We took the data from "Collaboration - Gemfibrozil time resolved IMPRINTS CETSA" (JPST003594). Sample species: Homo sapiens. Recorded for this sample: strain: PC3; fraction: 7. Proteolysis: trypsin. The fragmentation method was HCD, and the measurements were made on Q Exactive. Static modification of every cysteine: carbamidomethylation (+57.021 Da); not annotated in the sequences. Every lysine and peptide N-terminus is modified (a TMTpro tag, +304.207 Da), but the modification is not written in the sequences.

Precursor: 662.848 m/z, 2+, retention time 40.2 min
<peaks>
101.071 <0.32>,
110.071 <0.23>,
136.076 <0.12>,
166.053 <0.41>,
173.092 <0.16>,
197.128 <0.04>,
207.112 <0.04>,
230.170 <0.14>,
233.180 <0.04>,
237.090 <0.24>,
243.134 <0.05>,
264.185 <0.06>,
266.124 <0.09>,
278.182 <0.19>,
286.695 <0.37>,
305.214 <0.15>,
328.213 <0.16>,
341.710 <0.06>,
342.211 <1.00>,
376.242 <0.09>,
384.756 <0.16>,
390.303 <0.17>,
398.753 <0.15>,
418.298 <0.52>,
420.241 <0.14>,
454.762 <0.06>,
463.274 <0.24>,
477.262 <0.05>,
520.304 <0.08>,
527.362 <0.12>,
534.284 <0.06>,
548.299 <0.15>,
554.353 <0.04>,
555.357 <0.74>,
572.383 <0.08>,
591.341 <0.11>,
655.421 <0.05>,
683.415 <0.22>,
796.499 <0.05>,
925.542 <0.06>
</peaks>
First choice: IHQIEYAM(+15.99), almost certain, 99%
Mods: oxidation on M8
Formula: C53[13C]7H94N12[15N]2O17S
Share of listed intensity explained: 57%
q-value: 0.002
From protein: Proteasome subunit alpha type-1 (PSMA1, P25786)
Location: 19-26
Organism: Homo sapiens
Neutral mass: 1323.681 Da
Annotated peaks:
mz,ion
101.071,Imm-Q
110.071,Imm-H
136.076,Imm-Y
166.053,y1
173.092,y2-CH4SO
237.090,y2
243.134,internal IE
266.124,internal HQ
305.214,cleaved tag
390.303,a1
398.753,b4++
418.298,b1
454.762,b5-NH3++
463.274,b5++
527.362,a2
555.357,b2
655.421,a3
683.415,b3
796.499,b4
925.542,b5